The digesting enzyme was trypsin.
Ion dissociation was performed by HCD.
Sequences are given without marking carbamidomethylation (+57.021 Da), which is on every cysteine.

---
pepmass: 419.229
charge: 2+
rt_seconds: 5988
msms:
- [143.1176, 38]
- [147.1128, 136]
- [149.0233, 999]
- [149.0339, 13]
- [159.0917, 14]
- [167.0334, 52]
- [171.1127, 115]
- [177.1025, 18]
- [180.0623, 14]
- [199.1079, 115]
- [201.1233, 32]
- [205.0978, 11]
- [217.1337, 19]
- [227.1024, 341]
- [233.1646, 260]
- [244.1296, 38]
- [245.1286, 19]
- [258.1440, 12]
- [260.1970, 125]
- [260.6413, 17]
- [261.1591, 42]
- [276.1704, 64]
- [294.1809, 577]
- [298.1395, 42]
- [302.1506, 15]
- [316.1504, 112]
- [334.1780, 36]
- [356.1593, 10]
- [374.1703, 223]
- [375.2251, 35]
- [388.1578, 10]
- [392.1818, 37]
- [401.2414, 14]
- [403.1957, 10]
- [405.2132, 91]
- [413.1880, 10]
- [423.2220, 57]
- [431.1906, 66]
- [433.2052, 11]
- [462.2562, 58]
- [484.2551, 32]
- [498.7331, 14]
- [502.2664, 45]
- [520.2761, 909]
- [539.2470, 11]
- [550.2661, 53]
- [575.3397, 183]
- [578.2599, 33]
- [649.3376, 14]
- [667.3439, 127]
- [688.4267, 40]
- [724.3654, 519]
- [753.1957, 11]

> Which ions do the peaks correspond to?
[(147.1128, "y1+ +K"), (294.1809, "y2+ +F"), (423.2220, "y3+ +E"), (520.2761, "y4+ +P"), (260.6413, "y4++"), (667.3439, "y5+ +F"), (334.1780, "y5++"), (724.3654, "y6+ +G"), (171.1127, "b2+ +IG"), (276.1704, "y2-H2O+"), (405.2132, "y3-H2O+"), (502.2664, "y4-H2O+"), (649.3376, "y5-H2O+"), (143.1176, "a2+"), (177.1025, "int. GF-CO"), (199.1079, "int. PE-CO"), (205.0978, "int. GF"), (217.1337, "int. FP-CO"), (227.1024, "int. PE"), (245.1286, "int. FP"), (302.1506, "int. GFP"), (356.1593, "int. FPE-H2O"), (374.1703, "int. FPE"), (431.1906, "int. GFPE")]

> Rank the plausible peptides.
IGFPEFK 0.99
Another precursor seems to contribute: FILSDLK, 2+, precursor 418.25. Ions: y2+ 260.1970, b2+ 261.1591, y3+ 375.2251, y4+ 462.2562, y5+ 575.3397, y6+ 688.4267